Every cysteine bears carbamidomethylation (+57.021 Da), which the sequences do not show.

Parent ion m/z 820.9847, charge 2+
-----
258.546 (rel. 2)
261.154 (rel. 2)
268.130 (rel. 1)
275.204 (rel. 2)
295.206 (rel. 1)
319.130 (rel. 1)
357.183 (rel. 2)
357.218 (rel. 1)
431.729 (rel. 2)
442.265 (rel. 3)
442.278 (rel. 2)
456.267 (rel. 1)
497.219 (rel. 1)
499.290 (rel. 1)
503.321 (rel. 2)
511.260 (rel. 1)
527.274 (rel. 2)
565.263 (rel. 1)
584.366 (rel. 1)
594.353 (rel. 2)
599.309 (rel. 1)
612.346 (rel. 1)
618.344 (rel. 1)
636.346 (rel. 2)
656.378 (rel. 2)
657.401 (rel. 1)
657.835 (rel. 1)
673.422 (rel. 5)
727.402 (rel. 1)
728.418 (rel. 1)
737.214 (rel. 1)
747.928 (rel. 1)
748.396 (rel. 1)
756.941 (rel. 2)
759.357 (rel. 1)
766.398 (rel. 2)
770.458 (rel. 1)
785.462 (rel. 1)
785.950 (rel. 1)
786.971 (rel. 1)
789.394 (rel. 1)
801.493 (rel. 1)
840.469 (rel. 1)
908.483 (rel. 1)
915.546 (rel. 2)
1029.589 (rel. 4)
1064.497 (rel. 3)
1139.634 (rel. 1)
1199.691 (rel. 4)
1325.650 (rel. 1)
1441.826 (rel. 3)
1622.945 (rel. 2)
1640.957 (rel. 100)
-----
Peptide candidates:
* AKELGIDLQAVLDKK (0.99)
Mods: none; Chemical formula: C73H129N19O23; Bonds covered: 11 of 14; Species: Flavobacterium johnsoniae; Order taken from the database: E3-L4, A10-V11, L12-D13
Explained peaks:
1640.957	precursor
673.422	y6
1029.589	y9
1199.691	y11
442.265	b4
1441.826	y13
275.204	y2
503.321	y4
594.353	b6-H2O
584.366	y5-H2O
727.402	b7
801.493	y7
747.928	b14(2+)
785.462	y14(2+)
840.469	b8
499.290	b5

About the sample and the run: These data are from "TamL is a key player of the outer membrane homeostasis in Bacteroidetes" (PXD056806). The material is from Flavobacterium johnsoniae. Sample conditions: medium: CYE medium. Digested with trypsin. Spectra were acquired on timsTOF Pro.